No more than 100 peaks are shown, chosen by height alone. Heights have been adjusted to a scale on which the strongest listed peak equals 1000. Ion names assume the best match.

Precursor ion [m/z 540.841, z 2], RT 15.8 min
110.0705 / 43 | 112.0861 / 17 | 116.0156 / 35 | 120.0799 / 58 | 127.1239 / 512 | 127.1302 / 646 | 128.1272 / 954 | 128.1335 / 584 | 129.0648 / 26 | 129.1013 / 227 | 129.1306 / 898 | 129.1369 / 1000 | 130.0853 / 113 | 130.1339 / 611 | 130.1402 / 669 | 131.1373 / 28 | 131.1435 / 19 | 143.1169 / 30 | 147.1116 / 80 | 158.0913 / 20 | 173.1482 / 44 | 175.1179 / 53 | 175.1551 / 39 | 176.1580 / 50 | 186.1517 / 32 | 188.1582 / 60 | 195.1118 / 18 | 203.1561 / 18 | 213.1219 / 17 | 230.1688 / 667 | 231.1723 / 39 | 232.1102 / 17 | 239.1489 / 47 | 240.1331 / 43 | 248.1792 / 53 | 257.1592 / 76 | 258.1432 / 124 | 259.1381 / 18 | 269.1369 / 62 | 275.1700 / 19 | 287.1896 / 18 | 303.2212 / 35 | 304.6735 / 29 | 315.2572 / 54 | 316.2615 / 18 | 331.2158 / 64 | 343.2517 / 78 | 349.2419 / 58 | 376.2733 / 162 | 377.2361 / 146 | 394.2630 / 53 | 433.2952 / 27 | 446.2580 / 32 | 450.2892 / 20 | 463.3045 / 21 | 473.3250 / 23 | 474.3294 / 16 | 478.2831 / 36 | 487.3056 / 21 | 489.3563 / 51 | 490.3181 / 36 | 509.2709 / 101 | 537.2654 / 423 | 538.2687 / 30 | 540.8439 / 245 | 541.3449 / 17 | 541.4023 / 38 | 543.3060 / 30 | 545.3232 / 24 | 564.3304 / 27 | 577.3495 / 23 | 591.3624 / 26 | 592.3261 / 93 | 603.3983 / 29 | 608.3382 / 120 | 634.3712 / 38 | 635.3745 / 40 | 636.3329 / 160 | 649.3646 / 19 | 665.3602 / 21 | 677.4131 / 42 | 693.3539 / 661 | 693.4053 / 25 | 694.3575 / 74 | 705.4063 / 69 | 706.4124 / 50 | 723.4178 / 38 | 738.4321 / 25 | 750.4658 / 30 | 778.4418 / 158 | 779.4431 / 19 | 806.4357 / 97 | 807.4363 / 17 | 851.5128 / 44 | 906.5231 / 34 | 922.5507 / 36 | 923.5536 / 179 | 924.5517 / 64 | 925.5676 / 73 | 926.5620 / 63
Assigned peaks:
ion	m/z
y1	175.1179
y4	478.2831
y5	591.3624
b1	377.2361
b2	490.3181
b3	603.3983
b4	750.4658
y1-NH3	158.0913
y2-NH3	257.1592
a1	349.2419
Imm-R-NH3	112.0861
Imm-F	120.0799
tag ion	230.1688
reporter ion	127.1239
reporter ion	127.1302
reporter ion	128.1272
reporter ion	128.1335
reporter ion	129.1306
reporter ion	129.1369
reporter ion	130.1339
reporter ion	130.1402
reporter ion	131.1373
reporter ion	131.1435
tag ion iso1	231.1723
Peptide: (tmt)-FLLFGVR (90%)
Chemical formula: C51[13C]4H86N11[15N]O10
Calculated monoisotopic mass: 1079.6694 Da
Matched intensity: 58%
Backbone bonds with an ion: 5 of 6
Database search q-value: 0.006

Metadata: They suggest casein labelled with tandem mass tags (TMT) and measured in four runs, possibly as a method or standard test. For digestion, trypsin was used. Fragmented by HCD.